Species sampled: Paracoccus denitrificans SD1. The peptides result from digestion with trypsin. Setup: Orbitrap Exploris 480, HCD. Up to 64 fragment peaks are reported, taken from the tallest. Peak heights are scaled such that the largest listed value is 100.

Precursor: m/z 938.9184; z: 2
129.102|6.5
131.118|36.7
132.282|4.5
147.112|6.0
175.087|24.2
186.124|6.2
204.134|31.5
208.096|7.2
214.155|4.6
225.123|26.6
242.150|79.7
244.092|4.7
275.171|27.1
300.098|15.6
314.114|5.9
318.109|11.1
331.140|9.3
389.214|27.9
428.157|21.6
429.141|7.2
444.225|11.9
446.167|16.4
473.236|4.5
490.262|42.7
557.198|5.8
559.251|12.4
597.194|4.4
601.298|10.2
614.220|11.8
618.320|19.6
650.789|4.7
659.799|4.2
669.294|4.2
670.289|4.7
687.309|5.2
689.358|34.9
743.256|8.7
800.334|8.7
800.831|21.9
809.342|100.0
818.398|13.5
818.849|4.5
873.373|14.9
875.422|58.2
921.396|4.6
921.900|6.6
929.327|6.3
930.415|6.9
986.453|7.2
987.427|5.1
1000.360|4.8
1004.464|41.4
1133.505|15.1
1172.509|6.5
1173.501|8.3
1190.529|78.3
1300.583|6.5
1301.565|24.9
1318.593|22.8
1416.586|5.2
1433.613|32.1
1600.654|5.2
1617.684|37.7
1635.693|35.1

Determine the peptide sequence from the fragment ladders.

The precursor is at m/z 938.9184, its charge is 2+, and its neutral mass is 1875.822 Da.

Start at 19.018 (water plus a proton) and follow the y series from the C-terminus:
y1 147.112: +128.094 = K
y2 204.134: +57.022 = G
y3 275.171: +71.037 = A
y4 389.214: +114.043 = N
y5 490.262: +101.048 = T
y6 618.320: +128.058 = Q
y7 689.358: +71.038 = A
y8 818.398: +129.040 = E
y9 875.422: +57.024 = G
y10 1004.464: +129.042 = E
y11 1133.505: +129.041 = E
y12 1190.529: +57.024 = G
y13 1318.593: +128.064 = Q
y14 1433.613: +115.020 = D
y(n) 1635.693: +202.080 = a mass that would fit A + M, or C + V, or T + T
The whole peptide (MH+) lies 241.14 above the last y ion, matching a mass that would fit L/I + Q

b ions in order from the N-terminus, measured from a proton (1.007):
b2 242.150: +241.143 = a mass that would fit L/I + Q
b(n) 444.225: +202.075 = a mass that would fit A + M, or C + V, or D + S
b(n) 559.251: +115.026 = D
b(n) 687.309: +128.058 = Q
b(n) 873.373: +186.064 = a mass that would fit W, or A + D, or E + G

Reading, N- to C-terminus: <241.143><202.075>DQGEEGEAQTNAGK (unresolved stretches are given as masses).

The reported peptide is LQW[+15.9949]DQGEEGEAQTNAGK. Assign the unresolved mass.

The gap of 241.143 is LQ, calculated 241.143.
The gap of 202.075 is W[+15.9949], calculated 202.074.
Calculated mass 1875.823 Da; observed 1875.822 Da.

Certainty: good
Ions assigned: 809.342 y15-H2O²⁺ | 242.150 b2 | 1190.529 y12 | 875.422 y9 | 490.262 y5 | 1004.464 y10 | 1617.684 y15-H2O | 1635.693 y15 | 689.358 y7 | 1433.613 y14 | 204.134 y2 | 389.214 y4 | 275.171 y3 | 225.123 b2-NH3 | 1301.565 y13-NH3 | 1318.593 y13 | 618.320 y6 | 446.167 internal-QW[+15.9949]D | 1133.505 y11 | 873.373 b7 | 818.398 y8 | 559.251 b4 | 444.225 b3 | 318.109 internal-W[+15.9949]D | 601.298 y6-NH3 | 331.140 internal-QW[+15.9949] | 1173.501 y12-NH3 | 986.453 y10-H2O | 1300.583 y13-H2O | 1172.509 y12-H2O | 129.102 y1-H2O | 186.124 y2-H2O | 147.112 y1 | 1416.586 y14-NH3 | 687.309 b5 | 650.789 y13-H2O²⁺ | 244.092 internal-DQ | 670.289 b5-NH3 | 214.155 a2 | 473.236 y5-NH3 | 659.799 y13²⁺ | 669.294 b5-H2O